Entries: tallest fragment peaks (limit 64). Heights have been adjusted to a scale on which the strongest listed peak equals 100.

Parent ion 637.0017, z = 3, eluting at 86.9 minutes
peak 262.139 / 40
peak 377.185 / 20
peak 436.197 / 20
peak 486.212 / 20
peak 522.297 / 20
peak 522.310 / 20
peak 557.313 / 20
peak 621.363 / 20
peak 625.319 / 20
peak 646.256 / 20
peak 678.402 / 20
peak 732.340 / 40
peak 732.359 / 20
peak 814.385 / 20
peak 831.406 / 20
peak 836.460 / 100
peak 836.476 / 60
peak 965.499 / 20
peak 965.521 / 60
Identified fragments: 836.460 -> y8, 262.139 -> y2, 732.340 -> b6, 486.212 -> b4-H2O, 522.297 -> y4, 621.363 -> y5, 814.385 -> b7-NH3, 831.406 -> b7, 965.499 -> y9
Best candidate: EM(+15.99)NIDLVIEGTGVFIDK
Match confidence: 90%
Precursor mass error: +14.8 ppm
Matched intensity: 52%
Cleavages seen: 7 of 16
Source protein: Glyceraldehyde-3-phosphate dehydrogenase A, chloroplastic (GAPA, P50362)
Protein positions: 125-141
Order taken from the database: E1-L6, G10-G12, F14-I15, D16-K17

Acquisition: organism=Chlamydomonas reinhardtii. Phosphoproteomics of Chlamydomonas reinhardtii wild type and phototropin mutant cells to find kinases in the phototropin signaling pathway. Cells were dark acclimated and then exposed to blue light. Protein digestion was performed with trypsin. Instrument used: TripleTOF 5600.